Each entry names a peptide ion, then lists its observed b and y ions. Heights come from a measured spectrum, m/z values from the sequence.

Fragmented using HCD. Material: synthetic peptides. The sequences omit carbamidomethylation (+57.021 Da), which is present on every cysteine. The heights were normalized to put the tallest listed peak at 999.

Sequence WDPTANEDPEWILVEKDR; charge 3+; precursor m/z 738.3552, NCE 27
1. 175.119 44 y1
2. 302.114 222 b2
3. 380.222 44 y6^2
4. 418.241 44 y3
5. 436.764 22 y7^2
6. 529.803 44 y8^2
7. 547.283 133 y4
8. 642.851 289 y10^2
9. 646.352 155 y5
10. 700.364 111 y11^2
11. 759.436 222 y6
12. 764.886 89 y12^2
13. 821.907 222 y13^2
14. 857.426 333 y14^2
15. 872.520 89 y7
16. 907.950 311 y15^2
17. 956.476 999 y16^2
18. 1013.989 111 y17^2
19. 1058.599 44 y8
20. 1284.695 155 y10
21. 1399.722 22 y11

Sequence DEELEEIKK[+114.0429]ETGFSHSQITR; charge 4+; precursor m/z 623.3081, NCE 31
1. 175.119 100 y1
2. 245.077 569 b2
3. 276.167 60 y2
4. 371.204 40 y6^2
5. 374.119 320 b3
6. 414.720 90 y7^2
7. 487.203 60 b4
8. 488.254 70 y8^2
9. 516.765 120 y9^2
10. 544.953 250 y13^3
11. 567.289 849 y10^2
12. 582.648 200 y14^3
13. 604.341 210 y5
14. 614.806 120 b9^2
15. 625.662 260 y15^3
16. 631.810 110 y11^2
17. 668.676 779 y16^3
18. 706.371 999 y17^3
19. 741.400 100 y6
20. 749.385 829 y18^3
21. 752.879 190 y12^2
22. 792.399 50 y19^3
23. 816.926 200 y13^2
24. 828.432 100 y7
25. 873.468 110 y14^2
26. 937.990 100 y15^2
27. 1002.511 60 y16^2
28. 1133.570 50 y10

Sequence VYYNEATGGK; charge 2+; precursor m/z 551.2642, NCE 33
1. 147.113 100 y1
2. 204.134 70 y2
3. 261.156 260 y3
4. 263.139 270 b2
5. 362.203 410 y4
6. 420.198 20 y8^2
7. 433.241 310 y5
8. 501.730 10 y9^2
9. 562.283 230 y6
10. 669.288 10 b5
11. 676.326 490 y7
12. 839.389 999 y8
13. 1002.453 250 y9

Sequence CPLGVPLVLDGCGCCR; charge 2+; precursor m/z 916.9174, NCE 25
1. 258.091 20 b2
2. 371.175 130 b3
3. 428.196 150 b4
4. 527.265 599 b5
5. 653.789 90 y11^2
6. 737.401 20 b7
7. 769.254 80 y6
8. 788.376 20 y14^2
9. 836.470 40 b8
10. 836.902 20 y15^2
11. 884.281 50 y7
12. 949.554 20 b9
13. 997.365 90 y8
14. 1064.581 30 b10
15. 1096.433 50 y9
16. 1306.570 999 y11
17. 1405.638 40 y12
18. 1462.660 80 y13
19. 1575.744 20 y14

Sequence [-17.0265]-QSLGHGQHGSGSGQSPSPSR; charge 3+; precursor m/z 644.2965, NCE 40
1. 175.119 160 y1
2. 180.106 10 y3^2
3. 199.071 40 b2
4. 262.151 20 y2
5. 272.148 140 y5^2
6. 312.155 30 b3
7. 315.664 30 y6^2
8. 359.204 320 y3
9. 369.177 30 b4
10. 414.691 160 b8^2
11. 443.202 160 b9^2
12. 446.236 230 y4
13. 486.718 90 b10^2
14. 506.236 320 b5
15. 515.228 100 b11^2
16. 543.289 999 y5
17. 558.745 70 b12^2
18. 563.257 170 b6
19. 587.255 90 b13^2
20. 620.787 50 y13^2
21. 630.321 539 y6
22. 651.284 50 b14^2
23. 691.316 340 b7
24. 694.801 20 b15^2
25. 713.327 20 y15^2
26. 758.379 100 y7
27. 810.367 40 y17^2
28. 815.401 200 y8
29. 828.375 90 b8
30. 885.396 70 b9
31. 902.433 100 y9
32. 959.454 170 y10
33. 972.428 20 b10
34. 1029.450 40 b11
35. 1046.486 120 y11
36. 1103.508 220 y12
37. 1173.503 40 b13
38. 1240.567 30 y13

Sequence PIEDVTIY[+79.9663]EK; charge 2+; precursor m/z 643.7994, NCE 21
1. 147.113 80 y1
2. 211.144 639 b2
3. 276.155 60 y2
4. 340.187 320 b3
5. 455.214 340 b4
6. 519.185 350 y3
7. 554.282 519 b5
8. 595.273 60 y9^2
9. 632.269 220 y4
10. 655.330 160 b6
11. 733.317 689 y5
12. 768.414 80 b7
13. 832.385 250 y6
14. 947.412 370 y7
15. 1011.443 30 b8
16. 1076.455 999 y8
17. 1140.486 60 b9
18. 1189.539 160 y9

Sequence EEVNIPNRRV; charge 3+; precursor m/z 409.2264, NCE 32
1. 259.092 20 b2
2. 321.196 320 y5^2
3. 377.738 230 y6^2
4. 434.759 999 y7^2
5. 484.293 490 y8^2
6. 548.815 60 y9^2
7. 641.384 70 y5

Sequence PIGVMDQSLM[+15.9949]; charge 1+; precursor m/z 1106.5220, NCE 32
1. 166.053 569 y1
2. 211.144 340 b2
3. 268.166 789 b3
4. 367.234 999 b4
5. 498.274 470 b5
6. 613.301 769 b6
7. 828.392 350 b8

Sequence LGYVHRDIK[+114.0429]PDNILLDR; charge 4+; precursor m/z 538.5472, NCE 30
1. 171.113 70 b2
2. 175.119 210 y1
3. 202.119 20 y3^2
4. 258.661 50 y4^2
5. 290.146 100 y2
6. 334.176 50 b3
7. 403.230 769 y3
8. 421.219 30 b7^2
9. 433.245 10 b4
10. 477.761 30 b8^2
11. 478.264 40 y8^2
12. 508.264 40 b12^3
13. 516.314 999 y4
14. 545.958 20 b13^3
15. 570.303 30 b5
16. 573.648 20 y13^3
17. 598.830 110 b9^2
18. 599.333 70 y9^2
19. 629.398 60 y5
20. 647.357 20 b10^2
21. 661.025 20 y15^3
22. 680.032 70 y16^3
23. 704.870 110 b11^2
24. 713.388 10 y11^2
25. 726.405 20 b6
26. 743.441 30 y6
27. 761.892 410 b12^2
28. 818.434 240 b13^2
29. 841.432 50 b7
30. 858.468 20 y7
31. 859.968 20 y13^2
32. 874.976 20 b14^2
33. 954.516 60 b8
34. 955.521 70 y8
35. 1196.653 50 b9
36. 1197.659 30 y9

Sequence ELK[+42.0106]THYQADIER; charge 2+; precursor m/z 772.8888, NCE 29
1. 175.119 310 y1
2. 243.134 70 b2
3. 413.239 440 b3
4. 417.246 509 y3
5. 516.249 410 y8^2
6. 566.773 230 y9^2
7. 603.310 230 y5
8. 651.826 659 y10^2
9. 708.367 410 y11^2
10. 731.368 480 y6
11. 894.432 889 y7
12. 1031.490 719 y8
13. 1128.532 240 b9
14. 1132.538 999 y9